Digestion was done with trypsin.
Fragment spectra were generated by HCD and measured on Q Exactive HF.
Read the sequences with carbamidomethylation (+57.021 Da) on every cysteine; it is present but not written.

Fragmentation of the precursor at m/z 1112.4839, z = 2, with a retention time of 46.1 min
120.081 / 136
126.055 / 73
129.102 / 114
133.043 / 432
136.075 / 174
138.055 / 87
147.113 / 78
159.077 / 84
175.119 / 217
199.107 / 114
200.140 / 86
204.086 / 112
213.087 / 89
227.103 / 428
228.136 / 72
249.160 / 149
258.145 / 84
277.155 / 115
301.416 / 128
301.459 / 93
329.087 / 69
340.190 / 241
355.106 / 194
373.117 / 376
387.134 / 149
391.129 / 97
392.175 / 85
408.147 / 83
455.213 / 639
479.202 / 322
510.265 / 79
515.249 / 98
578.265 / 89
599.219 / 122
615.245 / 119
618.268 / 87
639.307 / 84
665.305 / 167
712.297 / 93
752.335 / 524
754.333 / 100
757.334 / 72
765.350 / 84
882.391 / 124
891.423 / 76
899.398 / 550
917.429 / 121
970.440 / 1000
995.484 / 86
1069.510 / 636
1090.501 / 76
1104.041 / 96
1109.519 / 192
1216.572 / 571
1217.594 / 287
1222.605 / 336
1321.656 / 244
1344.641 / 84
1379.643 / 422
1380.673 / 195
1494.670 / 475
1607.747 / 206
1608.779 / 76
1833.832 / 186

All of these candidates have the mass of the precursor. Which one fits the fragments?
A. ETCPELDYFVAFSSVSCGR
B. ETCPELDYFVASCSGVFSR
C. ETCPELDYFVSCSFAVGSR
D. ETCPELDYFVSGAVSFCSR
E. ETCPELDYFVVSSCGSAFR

Best fit: A

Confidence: firm, 99%
Assignments: 175.119: y1+ | 392.175: y3+ | 479.202: y4+ | 578.265: y5+ | 665.305: y6+ | 752.335: y7+ | 899.398: y8+ | 970.440: y9+ | 1069.510: y10+ | 1216.572: y11+ | 1379.643: y12+ | 1494.670: y13+ | 1607.747: y14+ | 1833.832: y16+ | 917.429: y16++ | 391.129: b3+ | 882.391: y8-NH3+ | 213.087: b2-H2O+ | 373.117: b3-H2O+ | 599.219: b5-H2O+ | 712.297: b6-H2O+ | 199.107: int(PE-CO) | 227.103: int(PE) | 387.134: int(CPE) | 455.213: int(PELD) | 765.350: int(PELDYF) | 120.081: Imm-F | 133.043: Imm-C(cam) | 136.075: Imm-Y
Another precursor seems to contribute: IYLTADNLVLNLQDESFTR/2 at m/z 1113.08, with 277.155: b2+ | 510.265: y4+ | 639.307: y5+ | 754.333: y6+ | 995.484: y8+ | 1109.519: y9+ | 1222.605: y10+